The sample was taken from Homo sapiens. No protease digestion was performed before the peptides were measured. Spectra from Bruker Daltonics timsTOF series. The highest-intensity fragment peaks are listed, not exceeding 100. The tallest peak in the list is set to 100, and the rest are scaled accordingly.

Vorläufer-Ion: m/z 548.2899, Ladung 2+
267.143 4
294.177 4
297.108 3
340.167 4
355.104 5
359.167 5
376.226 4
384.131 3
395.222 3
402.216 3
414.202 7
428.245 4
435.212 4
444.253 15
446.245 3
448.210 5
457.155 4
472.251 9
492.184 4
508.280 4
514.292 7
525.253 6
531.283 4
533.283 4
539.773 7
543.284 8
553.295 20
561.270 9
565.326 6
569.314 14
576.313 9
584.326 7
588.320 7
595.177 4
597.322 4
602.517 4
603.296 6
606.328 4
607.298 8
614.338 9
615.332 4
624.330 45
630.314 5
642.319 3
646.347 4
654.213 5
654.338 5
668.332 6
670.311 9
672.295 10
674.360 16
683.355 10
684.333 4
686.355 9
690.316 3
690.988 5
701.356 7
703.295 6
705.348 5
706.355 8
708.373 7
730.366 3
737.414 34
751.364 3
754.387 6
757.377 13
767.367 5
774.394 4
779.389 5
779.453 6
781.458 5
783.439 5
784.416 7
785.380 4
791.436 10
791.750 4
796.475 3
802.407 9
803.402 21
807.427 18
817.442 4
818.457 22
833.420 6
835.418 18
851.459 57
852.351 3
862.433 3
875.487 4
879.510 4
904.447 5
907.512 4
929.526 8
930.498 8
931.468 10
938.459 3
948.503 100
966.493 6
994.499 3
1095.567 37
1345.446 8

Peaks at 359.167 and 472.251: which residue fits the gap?
Measured gap 113.084 versus residue mass 113.084: a match to leucine or isoleucine (L/I).

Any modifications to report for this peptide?
None.

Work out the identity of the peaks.
y2	294.177
b3	359.167
y3	395.222
a4	444.253
b4	472.251
precursor-NH3²⁺	539.773
b5	543.284
y5	553.295
y6-H2O	606.328
y6-NH3	607.298
y6	624.330
b6	630.314
b7-H2O	683.355
b7-NH3	684.333
b7	701.356
y7	737.414
b8-NH3	785.380
b8	802.407
y8	851.459
b9	930.498
y9-NH3	931.468
y9	948.503
precursor	1095.567

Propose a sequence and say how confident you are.
FPNIASATKF
Probability: 0.99
Close rivals: none

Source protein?
Heme oxygenase 1 (HMOX1, P09601), residues 169 to 178.